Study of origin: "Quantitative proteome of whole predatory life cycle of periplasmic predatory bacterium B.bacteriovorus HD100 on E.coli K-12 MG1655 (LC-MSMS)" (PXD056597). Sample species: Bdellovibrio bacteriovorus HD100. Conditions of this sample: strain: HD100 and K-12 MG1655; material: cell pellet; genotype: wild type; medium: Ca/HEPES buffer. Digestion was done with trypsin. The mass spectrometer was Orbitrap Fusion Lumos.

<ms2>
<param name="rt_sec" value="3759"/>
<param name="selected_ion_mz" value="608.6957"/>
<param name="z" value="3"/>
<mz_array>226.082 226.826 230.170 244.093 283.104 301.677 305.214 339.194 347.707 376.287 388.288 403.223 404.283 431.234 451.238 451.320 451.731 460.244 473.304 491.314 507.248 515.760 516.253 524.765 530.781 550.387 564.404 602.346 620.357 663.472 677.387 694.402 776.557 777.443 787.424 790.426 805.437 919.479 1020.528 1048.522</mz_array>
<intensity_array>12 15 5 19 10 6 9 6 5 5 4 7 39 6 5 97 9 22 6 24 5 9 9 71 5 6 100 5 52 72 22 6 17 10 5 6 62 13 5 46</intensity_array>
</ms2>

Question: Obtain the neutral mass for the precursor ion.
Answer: A neutral mass of 1823.065 Da follows from (m/z − 1.00728) × 3.

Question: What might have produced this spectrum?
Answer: (tmtpro)-VSEGQNEIVLK(tmtpro) (99%)

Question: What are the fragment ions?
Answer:
NE-H2O internal 226.08
NE internal 244.09
tag ion 305.21
a1 376.29
b1 404.28
y1 451.32
b2-H2O 473.30
b2 491.31
y2 564.40
b3-H2O 602.35
b3 620.36
y3 663.47
y4 776.56
a5 777.44
b5-H2O 787.42
b5 805.44
b6 919.48
a7 1020.53
b7 1048.52